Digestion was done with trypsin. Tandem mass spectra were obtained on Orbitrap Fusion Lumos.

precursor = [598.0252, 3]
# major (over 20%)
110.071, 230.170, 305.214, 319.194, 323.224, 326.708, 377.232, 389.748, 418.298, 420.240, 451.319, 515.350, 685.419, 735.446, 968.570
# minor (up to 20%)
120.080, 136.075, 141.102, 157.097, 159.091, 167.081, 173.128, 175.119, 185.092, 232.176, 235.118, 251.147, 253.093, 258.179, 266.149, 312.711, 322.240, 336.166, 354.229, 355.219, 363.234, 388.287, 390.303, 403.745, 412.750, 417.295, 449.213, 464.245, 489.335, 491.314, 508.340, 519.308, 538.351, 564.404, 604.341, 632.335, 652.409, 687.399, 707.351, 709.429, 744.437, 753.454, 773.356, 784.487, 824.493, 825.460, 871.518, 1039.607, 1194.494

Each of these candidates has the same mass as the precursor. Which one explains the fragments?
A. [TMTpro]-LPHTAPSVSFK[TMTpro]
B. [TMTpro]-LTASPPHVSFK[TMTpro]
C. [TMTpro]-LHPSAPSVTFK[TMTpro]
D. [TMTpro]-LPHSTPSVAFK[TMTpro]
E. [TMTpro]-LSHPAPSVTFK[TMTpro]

A

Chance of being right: 0.98
Labelled peaks: [(110.071, "H immonium"), (120.080, "F immonium"), (157.097, "int(PS-CO)"), (167.081, "int(PS-H2O)"), (185.092, "int(PS)"), (235.118, "int(PH)"), (305.214, "intact tag"), (326.708, "b3++"), (336.166, "int(PHT)"), (377.232, "b4++"), (390.303, "a1"), (403.745, "b5-H2O++"), (412.750, "b5++"), (418.298, "b1"), (451.319, "y1"), (515.350, "b2"), (652.409, "b3"), (685.419, "y3"), (735.446, "b4-H2O"), (753.454, "b4"), (784.487, "y4"), (824.493, "b5"), (871.518, "y5"), (968.570, "y6"), (1039.607, "y7")]